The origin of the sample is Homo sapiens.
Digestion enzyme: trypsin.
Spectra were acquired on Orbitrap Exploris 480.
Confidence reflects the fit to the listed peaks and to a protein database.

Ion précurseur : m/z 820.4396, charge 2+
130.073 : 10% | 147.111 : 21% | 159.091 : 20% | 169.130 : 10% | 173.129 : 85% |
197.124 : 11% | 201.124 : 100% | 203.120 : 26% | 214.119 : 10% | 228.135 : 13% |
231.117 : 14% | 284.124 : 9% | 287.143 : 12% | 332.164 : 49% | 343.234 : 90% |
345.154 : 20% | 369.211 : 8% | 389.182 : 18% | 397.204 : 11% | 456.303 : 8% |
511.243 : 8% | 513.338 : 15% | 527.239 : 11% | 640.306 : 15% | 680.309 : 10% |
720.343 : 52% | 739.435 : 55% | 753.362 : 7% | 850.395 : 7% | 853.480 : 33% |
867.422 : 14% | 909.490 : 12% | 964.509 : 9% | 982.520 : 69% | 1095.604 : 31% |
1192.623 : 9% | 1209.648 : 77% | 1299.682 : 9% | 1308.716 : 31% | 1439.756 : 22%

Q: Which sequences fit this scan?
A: TVMVNIENPEGIPVK (confident, 99%)

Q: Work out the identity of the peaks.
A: 147.111 y1; 173.129 a2; 201.124 b2; 203.120 int(VM-CO); 214.119 int(VN); 228.135 int(NI); 231.117 int(VM); 284.124 int(PEG); 332.164 b3; 343.234 y3; 513.338 y5; 739.435 y7; 853.480 y8; 964.509 y9-H2O; 982.520 y9; 1095.604 y10; 1192.623 y11-NH3; 1209.648 y11; 1308.716 y12; 1439.756 y13

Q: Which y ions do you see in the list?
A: y1, y3, y5, y7, y8, y9, y10, y11, y12 and y13.